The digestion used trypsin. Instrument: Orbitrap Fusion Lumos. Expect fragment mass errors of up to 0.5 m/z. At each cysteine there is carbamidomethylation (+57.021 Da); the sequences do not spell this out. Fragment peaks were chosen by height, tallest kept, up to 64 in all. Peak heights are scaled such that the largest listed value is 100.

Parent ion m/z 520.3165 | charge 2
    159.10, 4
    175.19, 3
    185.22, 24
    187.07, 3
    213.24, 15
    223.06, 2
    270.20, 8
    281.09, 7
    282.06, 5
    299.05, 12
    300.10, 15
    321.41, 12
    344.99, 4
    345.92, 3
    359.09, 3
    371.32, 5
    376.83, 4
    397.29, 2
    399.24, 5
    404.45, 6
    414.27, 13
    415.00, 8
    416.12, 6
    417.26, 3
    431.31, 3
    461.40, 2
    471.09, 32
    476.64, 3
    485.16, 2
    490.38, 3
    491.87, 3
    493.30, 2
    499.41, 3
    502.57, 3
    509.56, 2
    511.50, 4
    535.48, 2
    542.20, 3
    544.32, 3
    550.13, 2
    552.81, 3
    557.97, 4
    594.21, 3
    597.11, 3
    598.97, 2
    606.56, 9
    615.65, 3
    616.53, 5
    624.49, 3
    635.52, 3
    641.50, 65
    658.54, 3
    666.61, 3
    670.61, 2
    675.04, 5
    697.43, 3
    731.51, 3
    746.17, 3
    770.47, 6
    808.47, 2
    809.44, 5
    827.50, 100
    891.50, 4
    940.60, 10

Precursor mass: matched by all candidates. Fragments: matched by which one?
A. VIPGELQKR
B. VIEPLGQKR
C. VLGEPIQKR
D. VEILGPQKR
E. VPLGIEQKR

Answer: C
Matched b and y ions: 8 for A, 8 for B, 13 for C, 4 for D and 5 for E.

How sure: 99%
Interpreted peaks:
m/z 175.19: y1
m/z 185.22: a2
m/z 213.24: b2
m/z 270.20: b3
m/z 321.41: y5(2+)
m/z 399.24: b4
m/z 414.27: y3-NH3 or y7(2+)
m/z 431.31: y3
m/z 471.09: y8(2+)
m/z 544.32: y4
m/z 624.49: y5-NH3
m/z 641.50: y5
m/z 770.47: y6
m/z 809.44: y7-H2O
m/z 827.50: y7
m/z 940.60: y8